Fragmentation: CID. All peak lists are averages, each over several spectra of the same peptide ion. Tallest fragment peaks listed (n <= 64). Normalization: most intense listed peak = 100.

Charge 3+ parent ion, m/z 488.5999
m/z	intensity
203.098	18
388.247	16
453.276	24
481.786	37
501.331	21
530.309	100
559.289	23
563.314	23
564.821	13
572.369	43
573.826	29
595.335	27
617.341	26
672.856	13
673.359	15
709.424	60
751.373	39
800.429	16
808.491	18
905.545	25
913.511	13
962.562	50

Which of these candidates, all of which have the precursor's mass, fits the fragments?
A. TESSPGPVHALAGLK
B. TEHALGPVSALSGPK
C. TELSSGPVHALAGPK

A: TESSPGPVHALAGLK.

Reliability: very strong, 99%
Fragment annotation: a2 = 203.098, y4 = 388.247, y9^2 = 453.276, y10^2 = 481.786, y5 = 501.331, y11^2 = 530.309, int PGPVHA = 559.289, y12-H2O^2 = 564.821, y6 = 572.369, y12^2 = 573.826, y13^2 = 617.341, y14-H2O^2 = 672.856, y14-H2O^2 13C = 673.359, y7 = 709.424, y8 = 808.491, y9 = 905.545, y10 = 962.562